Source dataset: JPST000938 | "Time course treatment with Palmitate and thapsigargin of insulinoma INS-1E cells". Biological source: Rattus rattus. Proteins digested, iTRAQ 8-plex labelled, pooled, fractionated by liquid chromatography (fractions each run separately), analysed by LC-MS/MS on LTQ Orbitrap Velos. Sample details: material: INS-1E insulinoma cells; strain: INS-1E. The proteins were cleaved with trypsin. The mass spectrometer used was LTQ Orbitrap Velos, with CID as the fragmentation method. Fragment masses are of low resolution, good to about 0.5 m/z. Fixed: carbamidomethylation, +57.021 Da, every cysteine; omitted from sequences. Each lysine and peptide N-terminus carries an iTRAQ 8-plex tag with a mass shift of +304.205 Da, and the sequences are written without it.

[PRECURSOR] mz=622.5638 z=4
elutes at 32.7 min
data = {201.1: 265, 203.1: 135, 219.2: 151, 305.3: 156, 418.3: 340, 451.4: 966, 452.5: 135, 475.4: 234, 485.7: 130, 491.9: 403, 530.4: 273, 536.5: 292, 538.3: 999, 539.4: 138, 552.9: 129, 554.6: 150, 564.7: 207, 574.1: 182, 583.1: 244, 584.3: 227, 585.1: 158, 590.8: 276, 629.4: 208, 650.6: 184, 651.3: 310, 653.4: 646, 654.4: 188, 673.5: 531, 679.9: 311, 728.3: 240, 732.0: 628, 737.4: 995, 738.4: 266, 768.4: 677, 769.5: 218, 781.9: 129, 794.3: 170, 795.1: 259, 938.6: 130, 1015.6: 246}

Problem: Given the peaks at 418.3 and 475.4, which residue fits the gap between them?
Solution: They sit 57.1 apart, and that matches glycine (G) (residue mass 57.0).

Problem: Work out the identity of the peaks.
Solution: 451.4 [y1 +K] | 538.3 [y2 +S] | 653.4 [y3 +D] | 768.4 [y4 +D] | 938.6 [y6 +GL] | 491.9 [y11^3] | 794.3 [y12^2 +D] | 418.3 [b1 +L] | 475.4 [b2 +G] | 1015.6 [b6] | 732.0 [b10^2] | 574.1 [b13^3 +SGL] | 679.9 [b16^3 +DDS] | 737.4 [b4 or y11^2] | 452.5 [y1 iso1] | 539.4 [y2 iso1] | 654.4 [y3 iso1] | 769.5 [y4 iso1]

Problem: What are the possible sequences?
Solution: LGM[Oxidation]DYDGRPHSGLDDSK - 99%

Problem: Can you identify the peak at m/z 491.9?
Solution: The m/z 491.9 peak is y11^3, meaning the last 11 residues (GRPHSGLDDSK), charge 3+.